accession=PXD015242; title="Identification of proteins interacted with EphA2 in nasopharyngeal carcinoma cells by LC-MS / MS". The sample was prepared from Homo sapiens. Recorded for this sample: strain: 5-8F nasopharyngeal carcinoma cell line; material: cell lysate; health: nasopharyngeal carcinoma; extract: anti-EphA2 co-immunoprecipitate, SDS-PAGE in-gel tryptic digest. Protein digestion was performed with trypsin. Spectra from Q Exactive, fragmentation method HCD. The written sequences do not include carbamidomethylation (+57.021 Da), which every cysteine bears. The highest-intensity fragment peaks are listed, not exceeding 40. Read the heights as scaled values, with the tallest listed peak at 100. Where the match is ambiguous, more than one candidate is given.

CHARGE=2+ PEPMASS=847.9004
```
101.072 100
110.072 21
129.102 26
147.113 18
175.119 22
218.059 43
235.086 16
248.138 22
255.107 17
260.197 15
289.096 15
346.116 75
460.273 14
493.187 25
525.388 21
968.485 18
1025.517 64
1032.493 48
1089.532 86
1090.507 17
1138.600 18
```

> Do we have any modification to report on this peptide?
Yes. Mods: oxidation on M9.

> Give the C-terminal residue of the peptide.
Lysine, written K.

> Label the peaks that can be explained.
147.113 [y1] | 260.197 [y2] | 460.273 [y4] | 1032.493 [y9] | 1089.532 [y10] | 218.059 [b2] | 346.116 [b3] | 493.187 [b4] | 129.102 [y1-18] | 1025.517 [y10-64] | 1138.600 [y11-64] | 289.096 [internal-CQ] | 101.072 [immonium Q]

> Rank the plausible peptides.
GCQFLGPAM(+15.99)QEEALK 0.99

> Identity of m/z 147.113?
The ion observed at m/z 147.113 is y1. It represents the last residue (K), charge 1+.

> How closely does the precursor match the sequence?
m/z calculated: 847.8975. Resulting error: +3.5 ppm.

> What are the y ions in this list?
y1, y2, y4, y9 and y10.